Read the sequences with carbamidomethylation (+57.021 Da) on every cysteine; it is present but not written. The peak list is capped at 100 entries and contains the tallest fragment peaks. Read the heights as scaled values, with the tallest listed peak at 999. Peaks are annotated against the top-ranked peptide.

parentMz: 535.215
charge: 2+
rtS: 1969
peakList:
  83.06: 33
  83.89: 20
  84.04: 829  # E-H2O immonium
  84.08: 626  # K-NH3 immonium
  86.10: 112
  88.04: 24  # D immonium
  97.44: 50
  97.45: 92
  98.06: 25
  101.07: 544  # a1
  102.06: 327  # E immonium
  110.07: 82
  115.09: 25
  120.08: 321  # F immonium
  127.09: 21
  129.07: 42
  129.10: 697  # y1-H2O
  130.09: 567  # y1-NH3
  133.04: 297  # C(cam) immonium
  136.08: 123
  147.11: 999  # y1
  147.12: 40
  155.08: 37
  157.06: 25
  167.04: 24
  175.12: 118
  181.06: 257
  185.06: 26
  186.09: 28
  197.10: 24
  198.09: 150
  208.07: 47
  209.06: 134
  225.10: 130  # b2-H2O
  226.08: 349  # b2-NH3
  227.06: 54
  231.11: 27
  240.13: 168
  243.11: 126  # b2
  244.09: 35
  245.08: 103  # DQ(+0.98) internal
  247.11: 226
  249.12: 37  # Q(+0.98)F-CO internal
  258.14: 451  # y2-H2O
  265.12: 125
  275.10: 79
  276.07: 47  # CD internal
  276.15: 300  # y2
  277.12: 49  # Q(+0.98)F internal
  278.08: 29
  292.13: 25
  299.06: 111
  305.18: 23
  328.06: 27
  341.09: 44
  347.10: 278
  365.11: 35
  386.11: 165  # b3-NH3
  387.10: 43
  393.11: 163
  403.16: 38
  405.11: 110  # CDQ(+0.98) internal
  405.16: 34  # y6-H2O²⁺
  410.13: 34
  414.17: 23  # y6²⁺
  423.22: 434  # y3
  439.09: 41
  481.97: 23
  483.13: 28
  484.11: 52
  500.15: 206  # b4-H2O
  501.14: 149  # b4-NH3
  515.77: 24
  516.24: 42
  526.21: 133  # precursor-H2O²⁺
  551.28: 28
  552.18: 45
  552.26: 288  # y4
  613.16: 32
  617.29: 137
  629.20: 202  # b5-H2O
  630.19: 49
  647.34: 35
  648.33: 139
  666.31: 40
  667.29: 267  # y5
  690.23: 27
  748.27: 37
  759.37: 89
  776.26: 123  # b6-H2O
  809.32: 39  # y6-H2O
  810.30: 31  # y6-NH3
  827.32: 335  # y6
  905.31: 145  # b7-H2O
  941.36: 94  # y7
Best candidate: QNCDQ(+0.98)FEK
How sure: 99%
Modified residues: deamidation on Q5; Calculated monoisotopic mass: 1068.4182 Da; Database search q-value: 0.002; Protein: Albumin (ALB, P02769); Species: Bos taurus; Observed mass: 1068.415 Da; Residues whose order the peaks leave open: none

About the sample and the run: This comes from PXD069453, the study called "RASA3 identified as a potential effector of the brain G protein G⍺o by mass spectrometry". In terms of species, the sample is from Mus musculus. Experimental condition: material: whole brain lysate immunoprecipitate; treatment: anti-Gαo IP, GDP; dose: 100 µM nucleotide; extract: gel plug in-gel tryptic digest. The proteins underwent trypsin digestion. Fragmentation was carried out by HCD, with Q Exactive Plus as the instrument.